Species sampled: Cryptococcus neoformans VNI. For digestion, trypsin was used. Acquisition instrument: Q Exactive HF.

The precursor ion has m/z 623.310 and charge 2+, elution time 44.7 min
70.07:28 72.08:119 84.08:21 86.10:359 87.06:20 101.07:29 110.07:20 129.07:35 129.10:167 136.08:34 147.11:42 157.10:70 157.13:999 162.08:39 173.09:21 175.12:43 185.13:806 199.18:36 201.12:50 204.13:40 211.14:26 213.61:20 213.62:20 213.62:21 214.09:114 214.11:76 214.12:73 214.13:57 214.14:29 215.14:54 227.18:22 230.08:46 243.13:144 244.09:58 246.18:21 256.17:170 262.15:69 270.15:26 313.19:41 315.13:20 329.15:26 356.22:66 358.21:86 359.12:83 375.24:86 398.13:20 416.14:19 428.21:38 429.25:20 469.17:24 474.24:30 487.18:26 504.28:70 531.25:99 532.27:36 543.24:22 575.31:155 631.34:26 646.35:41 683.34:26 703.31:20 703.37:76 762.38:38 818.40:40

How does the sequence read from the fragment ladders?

Precursor (2+) at m/z 623.310: neutral mass 1244.605 Da.

y series (read from the C-terminus; start 19.018, water plus a proton):
y1 175.12: +156.10 = R
y2 262.15: +87.03 = S
y3 375.24: +113.09 = L/I
y4 504.28: +129.04 = E
y5 575.31: +71.03 = A
y6 646.35: +71.04 = A
y7 703.37: +57.02 = G
y8 818.40: +115.03 = D
Between the last y ion and the whole peptide (MH+): 427.21 = an unassigned stretch

b series read N-terminus first; origin at a proton (1.007):
b2 185.13: +184.12 = maybe A + L/I; order not shown
b3 256.17: +71.04 = A
b4 313.19: +57.02 = G
b5 428.21: +115.02 = D
b6 543.24: +115.03 = D

These singly charged ions give only part of the sequence: {184.12}AGDDGAAELSR. L is written for L/I.

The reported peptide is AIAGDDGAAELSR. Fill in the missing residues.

The gap of 184.12 is AI, calculated 184.121.
Peptide mass: 1244.600 Da (calculated).

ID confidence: confident
Labelled peaks:
mz,ion
175.12,y1 +R
262.15,y2 +S
375.24,y3 +L
504.28,y4 +E
575.31,y5 +A
646.35,y6 +A
703.37,y7 +G
818.40,y8 +D
531.25,y11^2 +AGD
185.13,b2 +AI
256.17,b3 +A
313.19,b4 +G
428.21,b5 +D
543.24,b6 +D
358.21,y3-17
157.13,a2
101.07,AG-28 internal
129.07,AG internal
201.12,LS internal
215.14,EL-28 internal
243.13,EL internal
244.09,AGD internal
315.13,DGAA internal
329.15,GAAE internal
359.12,AGDD internal
86.10,Imm-L/I